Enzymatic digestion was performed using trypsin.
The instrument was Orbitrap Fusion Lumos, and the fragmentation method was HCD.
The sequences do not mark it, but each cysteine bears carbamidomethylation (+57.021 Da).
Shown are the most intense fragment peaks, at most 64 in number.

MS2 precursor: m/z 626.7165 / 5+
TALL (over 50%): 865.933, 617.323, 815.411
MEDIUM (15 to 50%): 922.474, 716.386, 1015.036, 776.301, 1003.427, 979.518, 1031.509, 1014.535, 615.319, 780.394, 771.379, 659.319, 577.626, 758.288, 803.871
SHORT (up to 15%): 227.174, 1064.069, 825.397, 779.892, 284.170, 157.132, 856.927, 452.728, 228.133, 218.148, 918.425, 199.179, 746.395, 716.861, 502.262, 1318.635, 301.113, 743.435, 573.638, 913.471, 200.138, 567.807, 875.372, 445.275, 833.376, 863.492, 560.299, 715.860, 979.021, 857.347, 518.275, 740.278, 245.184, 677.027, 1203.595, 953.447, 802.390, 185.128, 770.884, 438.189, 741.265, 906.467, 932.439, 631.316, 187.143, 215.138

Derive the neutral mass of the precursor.
3128.546 Da, i.e. (m/z − 1.00728) × 5.

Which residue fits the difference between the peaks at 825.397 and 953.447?
The difference is 128.050, which corresponds to glutamine (Q), residue mass 128.059.

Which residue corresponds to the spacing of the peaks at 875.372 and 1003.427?
The observed gap, 128.055, agrees with the residue mass of glutamine (Q), 128.059.

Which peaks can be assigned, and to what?
284.170: y2 +HK
631.316: y5 +FAE
825.397: y7 +GH
953.447: y8 +Q
1203.595: y10 +HL
659.319: y11++ +N
715.860: y12++ +I
779.892: y13++ +Q
815.411: y14++ +A
865.933: y15++ +T
577.626: y15+++
922.474: y16++ +L
615.319: y16+++
979.021: y17++ +L
1014.535: y18++ +A
1064.069: y19++ +V
301.113: b3 +AND
776.301: b8
875.372: b9 +V
1003.427: b10 +Q
770.884: y13-H2O++
771.379: y13-NH3++
856.927: y15-H2O++
913.471: y16-H2O++
758.288: b8-H2O
157.132: internal AL-CO
185.128: internal AL
187.143: internal LT-CO
199.179: internal LL-CO
200.138: internal VQ-CO
215.138: internal LT
227.174: internal LL
228.133: internal VQ
780.394: y13++ iso1
1015.036: y18++ iso1

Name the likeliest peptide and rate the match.
ANDTGSTEVQVALLTAQINHLQGHFAEHK
Certainty: 0.99

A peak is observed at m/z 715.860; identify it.
Assignment for m/z 715.860: y12++, i.e. the last 12 residues (INHLQGHFAEHK), charge 2+.

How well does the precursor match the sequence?
The m/z should be 626.7201 in theory, so the error is -5.7 ppm.

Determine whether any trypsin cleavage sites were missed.
None were missed.